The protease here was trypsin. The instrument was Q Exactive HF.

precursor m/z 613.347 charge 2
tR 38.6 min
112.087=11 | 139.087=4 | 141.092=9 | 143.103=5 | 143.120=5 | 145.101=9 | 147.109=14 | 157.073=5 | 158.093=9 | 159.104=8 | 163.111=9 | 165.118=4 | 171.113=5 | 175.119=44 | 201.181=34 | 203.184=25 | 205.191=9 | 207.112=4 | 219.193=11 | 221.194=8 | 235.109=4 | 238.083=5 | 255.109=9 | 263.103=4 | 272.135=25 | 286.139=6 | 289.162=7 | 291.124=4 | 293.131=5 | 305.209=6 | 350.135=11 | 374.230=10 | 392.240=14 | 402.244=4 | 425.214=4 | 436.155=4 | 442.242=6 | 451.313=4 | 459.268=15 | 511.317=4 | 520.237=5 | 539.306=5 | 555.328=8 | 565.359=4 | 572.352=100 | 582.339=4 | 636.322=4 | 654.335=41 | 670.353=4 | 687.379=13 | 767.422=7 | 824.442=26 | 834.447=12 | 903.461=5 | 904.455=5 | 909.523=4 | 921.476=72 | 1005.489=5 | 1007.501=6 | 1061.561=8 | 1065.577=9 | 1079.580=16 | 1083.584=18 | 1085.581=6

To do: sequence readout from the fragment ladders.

The precursor appears at m/z 613.347 with charge 2+; its neutral mass is 1224.679 Da.

y ladder as read from the C-terminus, with water plus a proton (19.018) as the base:
y1 175.119: +156.101 = R
y2 289.162: +114.043 = N
y3 402.244: +113.082 = L/I
y4 459.268: +57.024 = G
y5 572.352: +113.084 = L/I
y6 687.379: +115.027 = D
y7 834.447: +147.068 = F
End of the y ladder to MH+: 391.24 = S with the terminal +304.21

b ladder (N-terminus first), start = proton (1.007):
b1 392.240: +391.233 = S with the terminal +304.21
b2 539.306: +147.066 = F
b3 654.335: +115.029 = D
b4 767.422: +113.087 = L/I
b5 824.442: +57.020 = G
Gap from the last b ion to MH+ - H2O: 383.23 = a stretch of undetermined residues

Result: (+304.21)-SFDLGINR, 1224.677 Da (calculated). The steps do not tell L from I, so the letters chosen there are not shown by the ladders.

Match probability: 99%
Matched peaks: y1 175.119, y2 289.162, y3 402.244, y4 459.268, y5 572.352, y6 687.379, y7 834.447, b1 392.240, b2 539.306, b3 654.335, b4 767.422, b5 824.442, y1-NH3 158.093, y2-NH3 272.135, y4-NH3 442.242, y5-NH3 555.328, y6-NH3 670.353, b3-H2O 636.322, a2 511.317, LG internal 171.113, FD-CO internal 235.109, FD internal 263.103, DLG internal 286.139, imm R-NH3 112.087